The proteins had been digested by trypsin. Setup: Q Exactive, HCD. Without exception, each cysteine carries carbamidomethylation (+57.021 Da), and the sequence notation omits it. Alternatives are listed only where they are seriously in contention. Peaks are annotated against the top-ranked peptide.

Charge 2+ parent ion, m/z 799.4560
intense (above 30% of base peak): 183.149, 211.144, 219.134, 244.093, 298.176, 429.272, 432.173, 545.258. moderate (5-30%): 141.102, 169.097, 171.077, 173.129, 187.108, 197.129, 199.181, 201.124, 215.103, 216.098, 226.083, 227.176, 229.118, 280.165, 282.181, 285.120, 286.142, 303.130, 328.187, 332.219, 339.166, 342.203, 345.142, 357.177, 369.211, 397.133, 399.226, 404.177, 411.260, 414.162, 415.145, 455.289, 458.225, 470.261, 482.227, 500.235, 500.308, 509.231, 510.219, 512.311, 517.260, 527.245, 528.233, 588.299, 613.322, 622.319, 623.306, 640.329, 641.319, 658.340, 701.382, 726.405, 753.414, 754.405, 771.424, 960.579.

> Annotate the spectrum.
219.134  y2 +SL
332.219  y3 +L
429.272  y4 +P
500.308  y5 +A
303.130  b3 +STN
432.173  b4 +E
545.258  b5 +I
658.340  b6 +L
771.424  b7 +L
201.124  y2-H2O
411.260  y4-H2O
171.077  b2-H2O
285.120  b3-H2O
414.162  b4-H2O
415.145  b4-NH3
527.245  b5-H2O
528.233  b5-NH3
640.329  b6-H2O
641.319  b6-NH3
753.414  b7-H2O
754.405  b7-NH3
404.177  a4
517.260  a5
280.165  internal PLS-H2O
282.181  internal APL
286.142  internal DVA
298.176  internal PLS
328.187  internal LDV
339.166  internal NEI-H2O
342.203  internal LLD
345.142  internal TNE
357.177  internal NEI
369.211  internal APLS
399.226  internal LDVA
455.289  internal LLLD
458.225  internal TNEI
470.261  internal NEIL

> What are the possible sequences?
STNEILLLDVAPLSL
Match confidence: 0.99

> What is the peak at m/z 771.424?
The peak at m/z 771.424 comes from b7, that is, the first 7 residues (STNEILL), charge 1+.

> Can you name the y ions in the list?
y2, y3, y4 and y5.